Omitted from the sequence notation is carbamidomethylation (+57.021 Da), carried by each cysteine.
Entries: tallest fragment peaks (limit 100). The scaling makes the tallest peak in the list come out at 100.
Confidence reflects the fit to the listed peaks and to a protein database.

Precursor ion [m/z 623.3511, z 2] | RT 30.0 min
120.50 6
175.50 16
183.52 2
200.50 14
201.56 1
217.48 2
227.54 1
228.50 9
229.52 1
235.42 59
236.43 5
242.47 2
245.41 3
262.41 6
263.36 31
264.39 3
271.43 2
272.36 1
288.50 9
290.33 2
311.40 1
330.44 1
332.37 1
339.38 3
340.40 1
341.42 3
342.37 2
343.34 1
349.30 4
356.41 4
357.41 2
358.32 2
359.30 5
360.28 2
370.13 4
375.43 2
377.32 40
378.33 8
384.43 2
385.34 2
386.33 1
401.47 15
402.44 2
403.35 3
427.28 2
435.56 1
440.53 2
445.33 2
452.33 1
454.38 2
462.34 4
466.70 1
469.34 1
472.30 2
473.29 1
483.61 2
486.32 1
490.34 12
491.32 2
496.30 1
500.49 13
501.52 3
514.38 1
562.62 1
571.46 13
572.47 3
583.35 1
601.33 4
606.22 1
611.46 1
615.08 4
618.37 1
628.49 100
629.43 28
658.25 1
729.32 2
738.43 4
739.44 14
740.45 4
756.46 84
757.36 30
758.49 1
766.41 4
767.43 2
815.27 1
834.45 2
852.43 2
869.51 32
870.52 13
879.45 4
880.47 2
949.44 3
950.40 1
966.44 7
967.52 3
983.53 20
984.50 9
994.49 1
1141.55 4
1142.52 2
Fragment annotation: 175.50 [y1+], 288.50 [y2+], 401.47 [y3+], 500.49 [y4+], 571.46 [y5+], 628.49 [y6+], 756.46 [y7+], 869.51 [y8+], 983.53 [y9+], 263.36 [b2+], 377.32 [b3+], 490.34 [b4+], 271.43 [y2-NH3+], 384.43 [y3-NH3+], 739.44 [y7-NH3+], 359.30 [b3-H2O+], 601.33 [b5-NH3+], 235.42 [a2+], 349.30 [a3+], 462.34 [a4+], 378.33 [b3+ iso1], 402.44 [y3+ iso1], 491.32 [b4+ iso1], 501.52 [y4+ iso1], 572.47 [y5+ iso1], 629.43 [y6+ iso1], 740.45 [y7-NH3+ iso1], 757.36 [y7+ iso1], 870.52 [y8+ iso1], 984.50 [y9+ iso1]
Interpretation: DFNLQGAVLLR 99%
Mods: none
Elemental formula: C56H92N16O16
Theoretical neutral mass: 1244.6877 Da
Mass error: -0.1 ppm
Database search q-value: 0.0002
From protein: Integrator complex subunit 2 (IntS2, Q9VX31)
Protein positions: 329-339

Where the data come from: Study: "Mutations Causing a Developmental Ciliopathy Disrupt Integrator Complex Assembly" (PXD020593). The study's record names Drosophila melanogaster and Homo sapiens. The proteins had been digested by trypsin. MS/MS acquired on Orbitrap Fusion. Fragment tolerance: 0.5 m/z.